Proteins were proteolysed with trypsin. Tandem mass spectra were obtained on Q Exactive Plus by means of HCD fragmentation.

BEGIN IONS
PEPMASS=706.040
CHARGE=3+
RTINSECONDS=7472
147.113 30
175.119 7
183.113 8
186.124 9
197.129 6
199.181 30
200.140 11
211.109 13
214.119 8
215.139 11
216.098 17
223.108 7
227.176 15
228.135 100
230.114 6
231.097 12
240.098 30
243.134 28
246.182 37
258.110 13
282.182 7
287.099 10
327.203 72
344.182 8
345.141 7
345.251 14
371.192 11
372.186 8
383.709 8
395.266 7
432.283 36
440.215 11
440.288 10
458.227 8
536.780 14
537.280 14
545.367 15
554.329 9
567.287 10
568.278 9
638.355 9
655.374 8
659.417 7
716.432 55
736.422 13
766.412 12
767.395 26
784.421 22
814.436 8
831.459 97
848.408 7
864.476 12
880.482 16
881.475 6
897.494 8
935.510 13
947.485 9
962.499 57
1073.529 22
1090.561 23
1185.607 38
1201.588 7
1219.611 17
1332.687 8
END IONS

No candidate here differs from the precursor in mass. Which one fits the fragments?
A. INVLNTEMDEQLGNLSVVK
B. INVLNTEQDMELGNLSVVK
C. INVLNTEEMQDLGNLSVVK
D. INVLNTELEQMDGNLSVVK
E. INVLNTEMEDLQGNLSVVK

It is D, INVLNTELEQMDGNLSVVK.

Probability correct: 99%
Fragment matches:
| m/z | ion |
|---|---|
| 147.113 | y1 |
| 246.182 | y2 |
| 345.251 | y3 |
| 432.283 | y4 |
| 545.367 | y5 |
| 659.417 | y6 |
| 716.432 | y7 |
| 831.459 | y8 |
| 962.499 | y9 |
| 1090.561 | y10 |
| 1219.611 | y11 |
| 1332.687 | y12 |
| 228.135 | b2 |
| 327.203 | b3 |
| 440.288 | b4 |
| 554.329 | b5 |
| 655.374 | b6 |
| 784.421 | b7 |
| 814.436 | y8-NH3 |
| 1073.529 | y10-NH3 |
| 536.780 | y10-H2O 2+ |
| 1201.588 | y11-H2O |
| 211.109 | b2-NH3 |
| 638.355 | b6-NH3 |
| 766.412 | b7-H2O |
| 767.395 | b7-NH3 |
| 880.482 | b8-NH3 |
| 200.140 | a2 |
| 186.124 | int(NV-CO) |
| 214.119 | int(NV) |
| 215.139 | int(EL-CO) |
| 216.098 | int(NT) |
| 230.114 | int(EQ-CO) |
| 231.097 | int(TE) |
| 240.098 | int(EQ-H2O) |
| 243.134 | int(EL) |
| 258.110 | int(EQ) |
| 287.099 | int(DGN) |
| 344.182 | int(TEL) |
| 345.141 | int(NTE) |
| 371.192 | int(LEQ) |
| 372.186 | int(GNLS) |
| 458.227 | int(LNTE) |
| 537.280 | y10-H2O 2+ M+1 |